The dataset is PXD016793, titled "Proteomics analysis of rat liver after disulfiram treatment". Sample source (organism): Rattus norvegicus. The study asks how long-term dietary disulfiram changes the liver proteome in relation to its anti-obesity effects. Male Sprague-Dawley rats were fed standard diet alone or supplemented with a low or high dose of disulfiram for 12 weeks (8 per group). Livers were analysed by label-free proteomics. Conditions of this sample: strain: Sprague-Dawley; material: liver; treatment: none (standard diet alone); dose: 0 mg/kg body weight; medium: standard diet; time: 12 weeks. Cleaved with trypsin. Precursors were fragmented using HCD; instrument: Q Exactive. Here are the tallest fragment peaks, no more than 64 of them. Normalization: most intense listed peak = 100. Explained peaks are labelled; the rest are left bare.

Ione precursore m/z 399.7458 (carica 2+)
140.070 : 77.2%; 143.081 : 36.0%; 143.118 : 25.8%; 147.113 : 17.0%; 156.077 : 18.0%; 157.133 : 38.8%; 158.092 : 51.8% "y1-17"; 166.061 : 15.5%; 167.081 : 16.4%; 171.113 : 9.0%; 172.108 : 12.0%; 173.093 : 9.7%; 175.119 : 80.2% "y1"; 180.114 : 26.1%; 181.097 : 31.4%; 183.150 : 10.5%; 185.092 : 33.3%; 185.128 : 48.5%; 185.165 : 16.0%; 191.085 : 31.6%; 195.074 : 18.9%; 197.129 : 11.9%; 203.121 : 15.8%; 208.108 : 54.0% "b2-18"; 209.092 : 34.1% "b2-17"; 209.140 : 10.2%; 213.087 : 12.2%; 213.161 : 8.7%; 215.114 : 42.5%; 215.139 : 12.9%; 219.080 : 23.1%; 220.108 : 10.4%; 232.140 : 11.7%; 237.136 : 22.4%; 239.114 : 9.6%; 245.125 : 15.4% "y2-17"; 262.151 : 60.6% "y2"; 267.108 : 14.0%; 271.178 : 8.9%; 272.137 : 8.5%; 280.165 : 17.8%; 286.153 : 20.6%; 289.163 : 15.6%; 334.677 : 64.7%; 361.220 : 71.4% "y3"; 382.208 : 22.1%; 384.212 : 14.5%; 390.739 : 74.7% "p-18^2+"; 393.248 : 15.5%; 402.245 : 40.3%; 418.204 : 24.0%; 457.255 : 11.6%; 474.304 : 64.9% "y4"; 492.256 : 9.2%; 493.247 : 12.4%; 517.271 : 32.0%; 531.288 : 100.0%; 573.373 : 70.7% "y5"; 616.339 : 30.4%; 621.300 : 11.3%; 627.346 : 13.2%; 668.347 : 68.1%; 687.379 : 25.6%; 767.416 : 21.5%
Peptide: QPVLVSR
Probability correct: 99%
Mods: none
Formula: C35H63N11O10
Calculated mass: 797.4759 Da
Error: +1.4 ppm
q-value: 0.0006
Precursor neutral mass: 797.477 Da
Residues the ladder does not order: Q1-P2